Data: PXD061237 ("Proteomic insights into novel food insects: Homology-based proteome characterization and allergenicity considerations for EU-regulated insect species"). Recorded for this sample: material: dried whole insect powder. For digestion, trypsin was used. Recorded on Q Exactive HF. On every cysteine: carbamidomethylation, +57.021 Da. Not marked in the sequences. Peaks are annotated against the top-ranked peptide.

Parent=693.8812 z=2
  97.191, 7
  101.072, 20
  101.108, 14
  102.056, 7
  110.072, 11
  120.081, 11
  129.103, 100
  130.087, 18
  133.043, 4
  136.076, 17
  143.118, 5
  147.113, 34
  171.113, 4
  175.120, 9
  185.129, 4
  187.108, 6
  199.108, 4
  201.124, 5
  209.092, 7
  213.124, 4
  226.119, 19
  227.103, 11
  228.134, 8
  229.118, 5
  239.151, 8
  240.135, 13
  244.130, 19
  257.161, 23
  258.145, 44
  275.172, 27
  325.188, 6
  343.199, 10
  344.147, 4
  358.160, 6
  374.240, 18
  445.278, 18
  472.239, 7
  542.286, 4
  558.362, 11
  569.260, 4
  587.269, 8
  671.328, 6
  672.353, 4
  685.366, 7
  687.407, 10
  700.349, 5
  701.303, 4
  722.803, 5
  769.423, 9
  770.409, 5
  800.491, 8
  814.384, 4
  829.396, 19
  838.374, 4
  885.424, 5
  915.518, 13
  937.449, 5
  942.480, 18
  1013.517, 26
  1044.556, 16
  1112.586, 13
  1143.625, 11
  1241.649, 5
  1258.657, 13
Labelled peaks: y1 +K (147.113); y2 +Q (275.172); y3 +V (374.240); y4 +A (445.278); y5 +L (558.362); y6 +E (687.407); y7 +L (800.491); y8 +D (915.518); y9 +E (1044.556); y10 +V (1143.625); y11 +D (1258.657); b2 +KD (244.130); b3 +V (343.199); b4 +E (472.239); b5 +D (587.269); b6 +L (700.349); b7 +E (829.396); b8 +L (942.480); b9 +A (1013.517); b10 +V (1112.586); y1-H2O (129.103); y1-NH3 (130.087); y2-H2O (257.161); y2-NH3 (258.145); b2-H2O (226.119); b2-NH3 (227.103); b3-H2O (325.188); b5-H2O (569.260); a1 (101.108); a6 (672.353); p-NH3^2 (685.366); internal AV-CO (143.118); internal AV (171.113); internal LA (185.129); internal VE-CO (201.124); internal VQ (228.134); internal VE (229.118); internal DVE (344.147); internal EDL (358.160); Imm-Q (101.072); Imm-E (102.056)
Proposed peptides:
#1 KDVEDLELAVQK (99%)
Theoretical neutral mass: 1385.7402 Da
Protein match: Myosin heavy chain isoform L (Mhc, A0A1B1NJ80)
Residues: 959-970
Order not fixed by the main ion series: none